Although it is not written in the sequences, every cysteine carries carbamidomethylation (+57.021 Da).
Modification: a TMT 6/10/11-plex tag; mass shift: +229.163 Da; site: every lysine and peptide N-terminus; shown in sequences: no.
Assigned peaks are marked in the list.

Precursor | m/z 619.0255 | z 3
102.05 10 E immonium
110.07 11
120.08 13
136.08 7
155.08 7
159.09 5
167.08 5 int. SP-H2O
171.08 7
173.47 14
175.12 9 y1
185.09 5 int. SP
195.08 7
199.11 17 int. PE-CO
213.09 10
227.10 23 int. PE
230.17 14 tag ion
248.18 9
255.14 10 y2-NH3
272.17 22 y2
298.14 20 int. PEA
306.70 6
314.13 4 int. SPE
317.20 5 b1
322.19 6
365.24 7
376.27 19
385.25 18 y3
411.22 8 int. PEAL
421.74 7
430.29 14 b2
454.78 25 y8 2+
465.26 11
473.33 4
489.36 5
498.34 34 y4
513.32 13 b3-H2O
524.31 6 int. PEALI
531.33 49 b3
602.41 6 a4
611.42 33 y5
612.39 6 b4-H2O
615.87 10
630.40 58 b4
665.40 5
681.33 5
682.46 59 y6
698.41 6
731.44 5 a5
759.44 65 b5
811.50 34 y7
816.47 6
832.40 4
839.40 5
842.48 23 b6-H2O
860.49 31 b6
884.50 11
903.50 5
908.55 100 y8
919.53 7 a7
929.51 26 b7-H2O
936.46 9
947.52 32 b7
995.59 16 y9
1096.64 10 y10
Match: SITVETSPEALIIPR (confidence 99%)
Calculated monoisotopic mass: 1854.0665 Da
Mass error: -6.4 ppm
Explained intensity: 79%
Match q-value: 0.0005
Protein: DNA damage-binding protein 1 (CTHT_0036510, G0S7D9)
Protein positions: 979-993
Species: Chaetomium thermophilum
Neutral mass: 1854.055 Da

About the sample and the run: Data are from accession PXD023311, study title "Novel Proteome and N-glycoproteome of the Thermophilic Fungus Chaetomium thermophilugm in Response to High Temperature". Sampled organism(s): Thermochaetoides thermophila. Sample conditions: strain: CGMCC 3.17990; material: mycelium; medium: CCM medium; time: 3 days growth; temperature: 30, 50 and 55 °C mixed in one TMT set; fraction: 5. Protein digestion was performed with trypsin. Fragmentation: HCD; instrument: Q Exactive Plus.